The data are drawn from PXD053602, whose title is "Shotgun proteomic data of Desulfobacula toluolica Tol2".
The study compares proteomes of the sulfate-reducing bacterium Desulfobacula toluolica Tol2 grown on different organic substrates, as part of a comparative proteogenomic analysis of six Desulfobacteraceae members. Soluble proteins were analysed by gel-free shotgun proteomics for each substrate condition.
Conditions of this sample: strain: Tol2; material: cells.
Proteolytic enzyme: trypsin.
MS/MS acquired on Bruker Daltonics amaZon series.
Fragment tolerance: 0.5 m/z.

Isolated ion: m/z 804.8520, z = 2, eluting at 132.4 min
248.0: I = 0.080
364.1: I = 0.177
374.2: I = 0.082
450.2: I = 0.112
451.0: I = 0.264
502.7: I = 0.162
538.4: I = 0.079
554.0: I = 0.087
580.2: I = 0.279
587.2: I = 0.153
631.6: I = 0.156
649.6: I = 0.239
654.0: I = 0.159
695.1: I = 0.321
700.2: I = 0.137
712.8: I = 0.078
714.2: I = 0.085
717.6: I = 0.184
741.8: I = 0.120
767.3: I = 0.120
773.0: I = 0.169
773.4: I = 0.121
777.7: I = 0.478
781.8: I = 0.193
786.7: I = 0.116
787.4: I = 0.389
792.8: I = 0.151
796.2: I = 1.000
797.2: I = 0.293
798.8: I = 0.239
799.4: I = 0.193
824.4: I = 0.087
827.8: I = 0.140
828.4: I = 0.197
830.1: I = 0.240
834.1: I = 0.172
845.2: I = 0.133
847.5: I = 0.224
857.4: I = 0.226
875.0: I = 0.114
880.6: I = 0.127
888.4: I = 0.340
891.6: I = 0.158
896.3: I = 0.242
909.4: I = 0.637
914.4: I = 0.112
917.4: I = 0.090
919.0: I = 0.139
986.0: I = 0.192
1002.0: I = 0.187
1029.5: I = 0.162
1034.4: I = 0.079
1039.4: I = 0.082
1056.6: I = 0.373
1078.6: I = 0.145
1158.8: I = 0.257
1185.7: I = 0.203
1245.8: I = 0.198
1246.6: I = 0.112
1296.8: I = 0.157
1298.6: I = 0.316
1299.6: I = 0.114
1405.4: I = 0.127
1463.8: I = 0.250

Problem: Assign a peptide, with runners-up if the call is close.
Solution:
1) YFIEFLTDESC[Carbamidomethyl]GK	99%

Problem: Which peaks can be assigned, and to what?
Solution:
* 364.1 = y3
* 451.0 = y4
* 580.2 = y5
* 695.1 = y6
* 700.2 = b5
* 909.4 = y8
* 914.4 = b7
* 1029.5 = b8
* 1039.4 = y9-NH3
* 1056.6 = y9
* 1185.7 = y10
* 1298.6 = y11
* 1299.6 = y11 M+1
* 1405.4 = b11